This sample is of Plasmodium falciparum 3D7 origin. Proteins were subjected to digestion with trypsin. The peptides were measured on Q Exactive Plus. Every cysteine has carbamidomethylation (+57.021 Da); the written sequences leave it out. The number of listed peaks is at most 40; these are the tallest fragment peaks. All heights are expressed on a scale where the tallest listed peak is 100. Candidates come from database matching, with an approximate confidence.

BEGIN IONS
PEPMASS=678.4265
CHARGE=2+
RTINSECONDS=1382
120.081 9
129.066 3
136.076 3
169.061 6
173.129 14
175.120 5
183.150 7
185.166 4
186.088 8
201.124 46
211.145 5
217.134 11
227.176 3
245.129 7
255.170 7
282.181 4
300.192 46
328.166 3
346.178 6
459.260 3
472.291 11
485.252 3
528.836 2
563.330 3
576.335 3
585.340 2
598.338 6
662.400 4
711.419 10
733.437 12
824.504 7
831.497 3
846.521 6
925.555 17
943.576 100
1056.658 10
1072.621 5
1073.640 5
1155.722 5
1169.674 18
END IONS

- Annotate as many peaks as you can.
  943.576 y8 | 201.124 b2 | 300.192 b3 | 173.129 a2 | 733.437 y6 | 472.291 y8^2+ | 1056.658 y9 | 120.081 Imm-F | 183.150 int. IP-CO | 846.521 y7 | 175.120 y1 | 211.145 int. IP | 1155.722 y10 | 282.181 b3-H2O | 662.400 y5 | 563.330 y4 | 528.836 y9^2+

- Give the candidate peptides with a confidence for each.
  SLVIPIAVQFIR
Assignment confidence: 0.99

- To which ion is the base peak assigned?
  m/z 943.576 is due to y8, that is, the last 8 residues (PIAVQFIR), charge 1+.

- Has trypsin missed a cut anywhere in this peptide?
  No missed sites.